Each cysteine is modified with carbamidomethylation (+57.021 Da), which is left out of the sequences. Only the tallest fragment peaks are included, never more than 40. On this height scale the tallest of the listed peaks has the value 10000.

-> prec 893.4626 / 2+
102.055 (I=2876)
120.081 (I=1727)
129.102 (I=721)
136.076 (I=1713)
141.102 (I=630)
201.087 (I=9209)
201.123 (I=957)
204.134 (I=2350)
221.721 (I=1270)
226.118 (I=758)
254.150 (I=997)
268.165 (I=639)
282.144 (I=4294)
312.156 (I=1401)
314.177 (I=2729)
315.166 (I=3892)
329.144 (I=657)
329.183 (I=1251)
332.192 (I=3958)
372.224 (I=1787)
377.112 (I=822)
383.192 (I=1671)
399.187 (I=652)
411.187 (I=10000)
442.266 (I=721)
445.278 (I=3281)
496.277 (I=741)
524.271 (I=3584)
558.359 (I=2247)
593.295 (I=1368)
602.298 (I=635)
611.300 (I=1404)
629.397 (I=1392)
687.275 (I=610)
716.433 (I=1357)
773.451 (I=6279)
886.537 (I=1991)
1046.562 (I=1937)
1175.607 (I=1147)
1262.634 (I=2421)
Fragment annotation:
m/z 204.134: y_2
m/z 332.192: y_3
m/z 445.278: y_4
m/z 558.359: y_5
m/z 629.397: y_6
m/z 716.433: y_7
m/z 773.451: y_8
m/z 886.537: y_9
m/z 1046.562: y_10
m/z 1175.607: y_11
m/z 1262.634: y_12
m/z 282.144: b_3
m/z 411.187: b_4
m/z 524.271: b_5
m/z 611.300: b_6
m/z 315.166: y_3-NH3
m/z 593.295: b_6-H2O
m/z 254.150: a_3
m/z 383.192: a_4
m/z 496.277: a_5
m/z 201.087: internal AE
m/z 201.123: internal LS
m/z 329.183: internal IGSA
m/z 377.112: internal SEC
m/z 102.055: imm E
First choice: [Gln->pyro-Glu]-QVAELSECIGSALIQKG (prob. 0.90)
Chemical formula: C76H128N20O27S
Error: +7.2 ppm
From protein: Long-chain-fatty-acid--CoA ligase 1 (ACSL1, P33121)
Measured neutral mass: 1784.911 Da
Order taken from the database: Q1-A3, K16-G17

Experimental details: Species of origin: Homo sapiens. Sample conditions: material: liver tissue; method: LC-MS/MS, Q Exactive HF. Fragmentation was done with HCD.